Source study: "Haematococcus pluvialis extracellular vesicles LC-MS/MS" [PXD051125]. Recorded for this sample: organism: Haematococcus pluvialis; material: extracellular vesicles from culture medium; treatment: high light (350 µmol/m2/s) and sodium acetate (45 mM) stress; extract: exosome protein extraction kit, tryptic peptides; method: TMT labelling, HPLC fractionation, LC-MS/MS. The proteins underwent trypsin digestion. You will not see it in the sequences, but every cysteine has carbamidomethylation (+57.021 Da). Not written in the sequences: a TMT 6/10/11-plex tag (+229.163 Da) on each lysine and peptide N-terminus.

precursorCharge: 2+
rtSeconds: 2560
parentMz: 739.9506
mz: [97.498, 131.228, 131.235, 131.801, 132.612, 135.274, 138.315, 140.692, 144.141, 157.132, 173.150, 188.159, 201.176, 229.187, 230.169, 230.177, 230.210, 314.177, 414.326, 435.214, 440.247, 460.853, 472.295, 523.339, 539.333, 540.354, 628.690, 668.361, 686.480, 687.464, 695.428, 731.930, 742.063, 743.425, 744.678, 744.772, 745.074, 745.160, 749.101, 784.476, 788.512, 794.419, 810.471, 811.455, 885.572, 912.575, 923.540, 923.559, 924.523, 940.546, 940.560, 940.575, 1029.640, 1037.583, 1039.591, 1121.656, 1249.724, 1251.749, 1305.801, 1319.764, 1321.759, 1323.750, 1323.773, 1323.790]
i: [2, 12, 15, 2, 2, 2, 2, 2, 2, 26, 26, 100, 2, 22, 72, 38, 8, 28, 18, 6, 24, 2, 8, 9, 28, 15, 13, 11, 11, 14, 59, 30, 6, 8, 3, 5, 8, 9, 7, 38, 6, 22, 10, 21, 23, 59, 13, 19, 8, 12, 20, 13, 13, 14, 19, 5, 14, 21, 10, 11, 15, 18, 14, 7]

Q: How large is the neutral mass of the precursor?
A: The value is 1477.887 Da, the product of (m/z − 1.00728) and 2.

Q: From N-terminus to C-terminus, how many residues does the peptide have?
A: Residue count: 10.

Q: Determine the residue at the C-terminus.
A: Residue: lysine (K).

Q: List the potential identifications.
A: {"LVGGLDGVYK": "very strong"}

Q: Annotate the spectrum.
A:
- 539.33: y(2)+
- 695.43: y(4)+
- 923.54: y(6)+
- 1037.58: y(8)+
- 784.48: b(6)+
- 940.56: b(8)+
- 414.33: a(2)+
- 912.58: a(8)+
- 230.17: tag ion

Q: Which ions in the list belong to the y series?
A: y2, y4, y6 and y8.

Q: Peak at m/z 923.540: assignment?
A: The m/z 923.540 peak is y(6)+, meaning the last 6 residues (LDGVYK), charge 1+.

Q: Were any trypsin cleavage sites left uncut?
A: None.